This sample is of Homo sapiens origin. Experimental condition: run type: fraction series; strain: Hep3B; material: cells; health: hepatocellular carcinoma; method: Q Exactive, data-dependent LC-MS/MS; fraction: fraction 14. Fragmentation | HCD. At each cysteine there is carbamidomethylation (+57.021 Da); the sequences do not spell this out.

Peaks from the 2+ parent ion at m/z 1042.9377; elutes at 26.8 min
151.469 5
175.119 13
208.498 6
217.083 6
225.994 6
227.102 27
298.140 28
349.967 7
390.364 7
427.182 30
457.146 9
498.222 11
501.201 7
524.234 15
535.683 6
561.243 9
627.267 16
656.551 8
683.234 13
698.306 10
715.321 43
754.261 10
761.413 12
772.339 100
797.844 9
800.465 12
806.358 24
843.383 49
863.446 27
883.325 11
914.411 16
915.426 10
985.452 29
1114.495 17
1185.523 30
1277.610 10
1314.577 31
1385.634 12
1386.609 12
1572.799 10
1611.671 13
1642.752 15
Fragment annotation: 175.119 [y1], 227.102 [int(PE)], 298.140 [int(PEA)], 427.182 [int(EPEA)], 498.222 [int(PEAEA)], 524.234 [int(PEPEA)], 561.243 [y4], 627.267 [int(PEAEAE)], 715.321 [y6], 772.339 [y7], 797.844 [y16-NH3^2+], 806.358 [y16^2+], 843.383 [y8], 914.411 [y9], 985.452 [y10], 1114.495 [y11], 1185.523 [y12], 1314.577 [y13], 1385.634 [y14]
Sequences that fit:
1) CSPEPEAEAEAAAGPGPCER (0.99)
Molecular formula: C83H129N25O34S2 | Error: +1.6 ppm | Protein: Sequestosome-1 (SQSTM1, Q13501) | Position in protein: 27-46